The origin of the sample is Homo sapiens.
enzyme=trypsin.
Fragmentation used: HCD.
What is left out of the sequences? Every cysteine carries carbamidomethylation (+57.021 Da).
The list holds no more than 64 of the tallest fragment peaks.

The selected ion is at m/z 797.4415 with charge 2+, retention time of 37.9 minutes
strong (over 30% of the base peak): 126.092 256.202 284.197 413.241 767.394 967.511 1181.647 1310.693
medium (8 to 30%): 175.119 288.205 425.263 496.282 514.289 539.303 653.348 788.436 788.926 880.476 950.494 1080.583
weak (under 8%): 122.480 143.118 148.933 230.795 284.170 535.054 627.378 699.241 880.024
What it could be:
- [Acetyl]-KLETLSLNNNHLR: 99%
Modified residues: acetylation on the N-terminus | Formula: C68H116N22O22 | Bonds covered: 11 of 12 | From protein: Leucine-rich repeat-containing protein 57 (LRRC57, Q8N9N7) | Position in protein: 86-98 | Precursor neutral mass: 1592.868 Da | Order not fixed by the main ion series: K1-L2
Identified fragments: {"a1": 143.12, "y1": 175.12, "a2": 256.20, "b2": 284.20, "y2": 288.21, "b3": 413.24, "y3": 425.26, "b4-18": 496.28, "b4": 514.29, "y4": 539.30, "b5": 627.38, "y5": 653.35, "y6": 767.39, "precursor-18^2+": 788.44, "precursor-17^2+": 788.93, "y7": 880.48, "y8-17": 950.49, "y8": 967.51, "y9": 1080.58, "y10": 1181.65, "y11": 1310.69}